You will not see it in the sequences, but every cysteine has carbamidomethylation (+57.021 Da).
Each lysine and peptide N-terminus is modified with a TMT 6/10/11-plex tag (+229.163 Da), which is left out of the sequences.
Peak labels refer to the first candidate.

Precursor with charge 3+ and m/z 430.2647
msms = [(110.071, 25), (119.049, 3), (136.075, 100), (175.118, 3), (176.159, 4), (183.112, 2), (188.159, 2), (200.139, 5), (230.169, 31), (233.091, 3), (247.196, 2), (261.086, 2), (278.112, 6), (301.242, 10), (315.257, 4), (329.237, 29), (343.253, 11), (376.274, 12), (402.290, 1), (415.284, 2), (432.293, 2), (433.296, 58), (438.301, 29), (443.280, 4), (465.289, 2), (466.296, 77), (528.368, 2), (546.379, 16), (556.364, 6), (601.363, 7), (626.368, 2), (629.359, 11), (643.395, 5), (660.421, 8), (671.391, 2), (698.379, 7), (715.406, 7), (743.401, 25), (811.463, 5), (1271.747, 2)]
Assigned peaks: 376.274 y1 +K; 433.296 y2 +G; 546.379 y3 +I; 660.421 y4 +N; 329.237 b1 +V; 466.296 b2 +H; 629.359 b3 +Y; 743.401 b4 +N; 415.284 y2-H2O; 528.368 y3-H2O; 643.395 y4-NH3; 301.242 a1; 438.301 a2; 601.363 a3; 715.406 a4; 278.112 internal-YN; 110.071 imm(H); 136.075 imm(Y); 230.169 whole tag
Sequence: VHYNIGK - 99%
Theoretical neutral mass: 1287.7705 Da; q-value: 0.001; Species: Nematostella vectensis; Residues whose order the peaks leave open: none

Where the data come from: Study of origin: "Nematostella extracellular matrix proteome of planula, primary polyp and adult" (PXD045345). The sample derives from Nematostella vectensis. The sample: material: decellularized mesoglea (extracellular matrix). Cleaved with trypsin. Note that the instrument was Q Exactive.